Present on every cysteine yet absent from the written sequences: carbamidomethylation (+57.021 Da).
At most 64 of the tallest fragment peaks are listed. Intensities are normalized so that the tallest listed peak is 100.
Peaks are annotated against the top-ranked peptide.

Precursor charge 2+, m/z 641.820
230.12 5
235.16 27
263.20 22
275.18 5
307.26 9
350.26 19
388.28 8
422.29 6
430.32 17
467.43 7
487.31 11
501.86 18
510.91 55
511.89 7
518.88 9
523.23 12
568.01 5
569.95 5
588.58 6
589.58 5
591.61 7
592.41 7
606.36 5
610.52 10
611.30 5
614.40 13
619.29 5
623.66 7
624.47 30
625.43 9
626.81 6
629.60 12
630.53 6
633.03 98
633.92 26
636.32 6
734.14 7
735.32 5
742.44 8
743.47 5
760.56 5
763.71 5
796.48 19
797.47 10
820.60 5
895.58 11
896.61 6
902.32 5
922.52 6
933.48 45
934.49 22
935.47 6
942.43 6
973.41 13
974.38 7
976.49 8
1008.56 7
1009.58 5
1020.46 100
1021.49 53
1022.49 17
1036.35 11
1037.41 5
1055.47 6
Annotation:
307.26  y(2) +CK
422.29  y(3) +D
523.23  y(4) +T
636.32  y(5) +L
933.48  y(8) +PTV
467.43  y(8)++
1020.46  y(9) +S
510.91  y(9)++
263.20  b(2) +YV
350.26  b(3) +S
760.56  b(7)
976.49  b(9) +TD
501.86  y(9)-H2O++
742.44  b(7)-H2O
235.16  a(2)
633.03  p-H2O++
743.47  b(7)-H2O M+1
934.49  y(8) M+1
1021.49  y(9) M+1
Candidate: YVSPTVLTDCK, 0.99
PTMs: only the fixed ones; Elemental formula: C56H91N13O19S; Calculated monoisotopic mass: 1281.6275 Da; Measured neutral mass: 1281.625 Da; Order not fixed by the main ion series: Y1-V2, P4-V6, C10-K11

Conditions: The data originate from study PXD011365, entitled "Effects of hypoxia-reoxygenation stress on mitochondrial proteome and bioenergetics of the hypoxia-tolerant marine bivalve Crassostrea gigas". Sample origin: Magallana gigas. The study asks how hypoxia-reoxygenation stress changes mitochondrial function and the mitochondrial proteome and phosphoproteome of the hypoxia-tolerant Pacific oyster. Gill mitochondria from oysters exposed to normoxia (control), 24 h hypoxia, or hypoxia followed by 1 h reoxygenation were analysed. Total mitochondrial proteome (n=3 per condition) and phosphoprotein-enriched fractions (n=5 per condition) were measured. Experimental condition: material: gill mitochondria; extract: phosphoprotein-enriched mitochondrial proteins. The protease used was trypsin. Low-resolution MS/MS; allow 0.5 m/z on fragment masses.